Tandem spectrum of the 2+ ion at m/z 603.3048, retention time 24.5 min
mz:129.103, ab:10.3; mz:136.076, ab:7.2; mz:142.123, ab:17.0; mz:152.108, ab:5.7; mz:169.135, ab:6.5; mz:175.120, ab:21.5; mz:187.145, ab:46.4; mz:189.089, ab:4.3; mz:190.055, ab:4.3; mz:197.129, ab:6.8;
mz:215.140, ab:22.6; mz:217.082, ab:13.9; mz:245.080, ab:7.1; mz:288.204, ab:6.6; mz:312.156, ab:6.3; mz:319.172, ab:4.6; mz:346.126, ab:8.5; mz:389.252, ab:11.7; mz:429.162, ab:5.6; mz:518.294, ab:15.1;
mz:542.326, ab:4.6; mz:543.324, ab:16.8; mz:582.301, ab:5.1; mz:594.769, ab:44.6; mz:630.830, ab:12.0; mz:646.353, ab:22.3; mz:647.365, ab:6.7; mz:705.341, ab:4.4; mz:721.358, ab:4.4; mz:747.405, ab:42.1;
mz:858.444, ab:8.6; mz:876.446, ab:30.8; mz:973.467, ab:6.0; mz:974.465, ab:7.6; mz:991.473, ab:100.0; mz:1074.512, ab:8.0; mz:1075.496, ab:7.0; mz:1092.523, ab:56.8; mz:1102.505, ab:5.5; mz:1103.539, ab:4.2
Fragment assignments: y1 at 175.120, a2 at 187.145, internal-TD-CO at 189.089, b2-H2O at 197.129, b2 at 215.140, internal-TD at 217.082, internal-DE at 245.080, y2 at 288.204, b3-H2O at 312.156, internal-TDE at 346.126, y3 at 389.252, y4 at 518.294, y5 at 646.353, y6 at 747.405, y7 at 876.446, y8-H2O at 973.467, y8 at 991.473, y9-H2O at 1074.512, y9-NH3 at 1075.496, y9 at 1092.523
Proposed sequence: ITDETQETLR (probable, 85%); alternatively LTDETQETLR (outside chance, 15%)
The I/L forms fit the peaks equally well.
Formula: C49H84N14O21
Calculated mass: 1204.5935 Da
Cleavages seen: 9 of 9
Observed mass: 1204.595 Da
Order not fixed by the main ion series: none

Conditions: The sample analysed here came from Arabidopsis thaliana. The enzyme used for digestion was trypsin. The mass spectrometer used was Orbitrap Exploris 480, with HCD as the fragmentation method.